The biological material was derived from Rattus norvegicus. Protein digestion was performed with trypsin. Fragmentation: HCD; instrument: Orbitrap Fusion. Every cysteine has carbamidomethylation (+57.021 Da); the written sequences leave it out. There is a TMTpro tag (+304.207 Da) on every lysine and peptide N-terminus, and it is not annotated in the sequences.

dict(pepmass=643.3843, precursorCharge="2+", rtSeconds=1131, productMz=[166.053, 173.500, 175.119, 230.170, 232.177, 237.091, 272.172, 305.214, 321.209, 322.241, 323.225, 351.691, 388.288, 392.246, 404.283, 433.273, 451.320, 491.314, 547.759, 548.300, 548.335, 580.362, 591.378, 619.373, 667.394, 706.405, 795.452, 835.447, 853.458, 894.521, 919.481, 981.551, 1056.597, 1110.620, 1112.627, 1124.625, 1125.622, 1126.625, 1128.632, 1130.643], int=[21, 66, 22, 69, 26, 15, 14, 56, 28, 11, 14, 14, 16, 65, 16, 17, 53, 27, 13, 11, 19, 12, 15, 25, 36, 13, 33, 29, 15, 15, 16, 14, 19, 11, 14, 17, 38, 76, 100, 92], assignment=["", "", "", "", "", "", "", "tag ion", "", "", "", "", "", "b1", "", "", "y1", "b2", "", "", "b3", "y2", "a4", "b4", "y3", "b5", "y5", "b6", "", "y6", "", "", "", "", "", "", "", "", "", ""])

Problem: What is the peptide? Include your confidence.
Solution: SVGASEK (almost certain)

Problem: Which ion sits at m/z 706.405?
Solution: mz=706.405; ion=b5; description=the first 5 residues (SVGAS), charge 1+

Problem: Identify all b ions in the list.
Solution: b1, b2, b3, b4, b5 and b6.